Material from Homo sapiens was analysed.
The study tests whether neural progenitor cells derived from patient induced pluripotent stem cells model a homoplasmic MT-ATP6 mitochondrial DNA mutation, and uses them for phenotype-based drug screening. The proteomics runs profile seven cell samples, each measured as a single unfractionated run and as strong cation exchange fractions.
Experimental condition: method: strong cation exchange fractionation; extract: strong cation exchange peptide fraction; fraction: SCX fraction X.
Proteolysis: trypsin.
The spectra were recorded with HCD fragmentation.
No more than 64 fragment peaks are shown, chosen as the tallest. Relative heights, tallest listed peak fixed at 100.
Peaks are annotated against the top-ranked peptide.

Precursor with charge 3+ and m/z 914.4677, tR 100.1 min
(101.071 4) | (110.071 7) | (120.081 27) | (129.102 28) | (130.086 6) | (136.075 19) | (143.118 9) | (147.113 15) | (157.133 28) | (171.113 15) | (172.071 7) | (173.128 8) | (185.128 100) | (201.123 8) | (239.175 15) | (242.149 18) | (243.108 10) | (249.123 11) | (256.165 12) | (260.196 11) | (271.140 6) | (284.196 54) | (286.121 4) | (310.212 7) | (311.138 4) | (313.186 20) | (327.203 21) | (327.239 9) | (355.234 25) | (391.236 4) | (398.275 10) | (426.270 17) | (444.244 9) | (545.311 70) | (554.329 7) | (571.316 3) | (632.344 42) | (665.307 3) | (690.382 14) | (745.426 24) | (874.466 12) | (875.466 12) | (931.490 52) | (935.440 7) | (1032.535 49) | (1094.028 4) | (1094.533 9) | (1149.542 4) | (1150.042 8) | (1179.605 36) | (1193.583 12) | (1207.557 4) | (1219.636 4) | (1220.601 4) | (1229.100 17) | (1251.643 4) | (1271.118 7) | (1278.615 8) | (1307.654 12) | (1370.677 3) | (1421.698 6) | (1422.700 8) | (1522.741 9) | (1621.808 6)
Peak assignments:
147.113: y1 +K
260.196: y2 +I
391.236: y3 +M
545.311: y5 +PG
632.344: y6 +S
745.426: y7 +I
874.466: y8 +E
931.490: y9 +G
1032.535: y10 +T
1179.605: y11 +F
1307.654: y13 +GA
1421.698: y14 +N
1522.741: y15 +T
1621.808: y16 +V
875.466: y17(2+) +K
1094.028: y20(2+) +NC[+57.0215]Y
1193.583: y22(2+) +AQ
1229.100: y23(2+) +A
185.128: b2 +IA
284.196: b3 +V
355.234: b4 +A
426.270: b5 +A
554.329: b6 +Q
129.102: y1-H2O
130.086: y1-NH3
1149.542: y21-NH3(2+)
157.133: a2
327.239: a4
398.275: a5
143.118: int(AV-CO)
171.113: int(AV)
172.071: int(NG)
173.128: int(VT-CO)
201.123: int(VT)
242.149: int(AVA)
243.108: int(QN)
249.123: int(FT)
271.140: int(AAQ)
286.121: int(PGM)
313.186: int(AVAA)
101.071: immonium Q
120.081: immonium F
136.075: immonium Y
1094.533: y20(2+) iso1
1150.042: y21-NH3(2+) iso1
1422.700: y14 iso1
Putative peptide: IAVAAQNC[+57.0215]YKVTNGAFTGEISPGMIK picked at isotope +1 (good, 90%)
Bond coverage: 20 of 25; Organism: Homo sapiens; Neutral mass: 2740.381 Da (M+1 peak)